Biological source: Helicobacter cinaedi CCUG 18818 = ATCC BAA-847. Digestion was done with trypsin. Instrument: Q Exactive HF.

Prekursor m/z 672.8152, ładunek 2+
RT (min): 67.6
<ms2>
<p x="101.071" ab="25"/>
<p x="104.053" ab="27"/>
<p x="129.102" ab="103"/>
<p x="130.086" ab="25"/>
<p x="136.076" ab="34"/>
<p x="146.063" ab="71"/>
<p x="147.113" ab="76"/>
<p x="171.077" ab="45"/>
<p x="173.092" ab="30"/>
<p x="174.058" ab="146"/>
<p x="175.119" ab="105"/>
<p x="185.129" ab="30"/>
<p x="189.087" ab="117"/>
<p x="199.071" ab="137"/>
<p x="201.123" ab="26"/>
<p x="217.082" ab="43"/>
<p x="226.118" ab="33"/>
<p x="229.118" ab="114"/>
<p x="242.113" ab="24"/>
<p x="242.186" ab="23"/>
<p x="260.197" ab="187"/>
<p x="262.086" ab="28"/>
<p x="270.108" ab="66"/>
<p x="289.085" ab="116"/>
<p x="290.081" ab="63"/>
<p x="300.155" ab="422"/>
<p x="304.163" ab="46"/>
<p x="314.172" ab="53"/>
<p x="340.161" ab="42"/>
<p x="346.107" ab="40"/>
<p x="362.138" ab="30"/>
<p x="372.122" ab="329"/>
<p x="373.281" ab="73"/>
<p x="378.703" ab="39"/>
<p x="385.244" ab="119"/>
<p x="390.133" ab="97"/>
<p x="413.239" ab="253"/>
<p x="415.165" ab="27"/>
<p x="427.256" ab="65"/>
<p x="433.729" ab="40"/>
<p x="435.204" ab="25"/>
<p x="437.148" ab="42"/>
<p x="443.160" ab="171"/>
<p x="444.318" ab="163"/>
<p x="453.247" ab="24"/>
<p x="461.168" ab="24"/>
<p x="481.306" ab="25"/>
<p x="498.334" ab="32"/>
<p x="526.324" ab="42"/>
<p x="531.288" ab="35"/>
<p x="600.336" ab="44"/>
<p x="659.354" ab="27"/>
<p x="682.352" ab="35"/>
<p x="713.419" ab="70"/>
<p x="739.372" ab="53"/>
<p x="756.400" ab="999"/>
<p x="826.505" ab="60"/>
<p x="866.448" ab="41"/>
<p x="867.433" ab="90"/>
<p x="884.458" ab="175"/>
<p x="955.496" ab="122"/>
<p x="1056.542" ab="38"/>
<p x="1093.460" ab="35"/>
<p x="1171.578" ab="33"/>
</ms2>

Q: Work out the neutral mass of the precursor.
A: (m/z − 1.00728) × 2 = 1343.616 Da.

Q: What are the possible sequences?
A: [Acetyl]-MDTAQPQNIER (99%)

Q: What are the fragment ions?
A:
756.400  y6
372.122  b3-H2O
884.458  y7
443.160  b4-H2O
174.058  b1
199.071  int(DT-H2O)
955.496  y8
189.087  int(DT-CO)
289.085  b2
175.119  y1
390.133  b3
867.433  y7-NH3
146.063  a1
739.372  y6-NH3
304.163  y2
217.082  int(DT)
340.161  int(PQN)
866.448  y7-H2O
433.729  y7-H2O++
378.703  y6++
1056.542  y9
531.288  y4
226.118  int(QP)
1171.578  y10
362.138  a3
173.092  int(TA)
104.053  immonium M
101.071  immonium Q
453.247  int(PQNI)
461.168  b4
Likely also present: KGESVVLLVSGEQEQC[Carbamidomethyl]QK/3 at m/z 673.35, with y1 147.113, y3 435.204, b6 600.336, b7 713.419, b8 826.505, y9 1093.460